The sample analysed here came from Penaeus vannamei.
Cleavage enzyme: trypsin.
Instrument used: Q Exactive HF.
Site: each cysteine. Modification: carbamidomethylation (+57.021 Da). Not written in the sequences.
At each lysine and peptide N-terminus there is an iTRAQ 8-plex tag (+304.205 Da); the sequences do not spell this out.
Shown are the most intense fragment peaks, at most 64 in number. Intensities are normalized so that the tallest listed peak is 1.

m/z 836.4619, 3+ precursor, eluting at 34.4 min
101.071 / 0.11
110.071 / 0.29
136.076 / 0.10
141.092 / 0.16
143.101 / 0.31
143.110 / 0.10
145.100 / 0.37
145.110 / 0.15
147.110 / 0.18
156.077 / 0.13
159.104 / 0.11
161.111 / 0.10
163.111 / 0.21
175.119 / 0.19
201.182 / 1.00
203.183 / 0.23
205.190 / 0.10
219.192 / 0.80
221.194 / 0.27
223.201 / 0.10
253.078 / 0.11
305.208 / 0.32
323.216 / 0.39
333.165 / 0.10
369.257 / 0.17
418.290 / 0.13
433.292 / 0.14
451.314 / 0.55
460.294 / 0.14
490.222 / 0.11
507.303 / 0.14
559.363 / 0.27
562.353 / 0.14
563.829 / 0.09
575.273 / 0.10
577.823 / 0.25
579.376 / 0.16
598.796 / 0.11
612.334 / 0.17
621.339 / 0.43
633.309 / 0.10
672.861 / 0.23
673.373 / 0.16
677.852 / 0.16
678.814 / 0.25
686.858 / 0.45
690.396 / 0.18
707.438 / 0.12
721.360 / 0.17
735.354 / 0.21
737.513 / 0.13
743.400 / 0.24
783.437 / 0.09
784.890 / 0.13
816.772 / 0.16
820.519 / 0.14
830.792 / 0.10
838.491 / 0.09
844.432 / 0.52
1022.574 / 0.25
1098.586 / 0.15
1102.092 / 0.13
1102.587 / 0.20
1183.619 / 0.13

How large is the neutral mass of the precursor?
The expression (m/z − 1.00728) × 3 evaluates to 2506.364 Da.

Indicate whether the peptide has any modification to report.
The answer is no.

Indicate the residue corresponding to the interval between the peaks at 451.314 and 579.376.
For a gap of 128.062, the match is glutamine (Q), with residue mass 128.059.

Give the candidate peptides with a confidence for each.
KQCESMISDLQQK (99%)

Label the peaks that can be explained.
451.31 [y_1]; 844.43 [b_9++]; 686.86 [b_6++]; 621.34 [b_5++]; 577.82 [b_4++]; 1022.57 [y_6]; 743.40 [b_7++]; 690.40 [y_3-NH3]; 612.33 [b_5-H2O++]; 369.26 [b_1++]; 579.38 [y_2]; 677.85 [b_6-H2O++]; 820.52 [y_4]; 562.35 [y_2-NH3]; 433.29 [b_2++]; 737.51 [b_1]; 707.44 [y_3]; 101.07 [imm. Q]; 830.79 [prec-NH3+++]

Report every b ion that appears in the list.
b1, b2, b4, b5, b6, b7 and b9.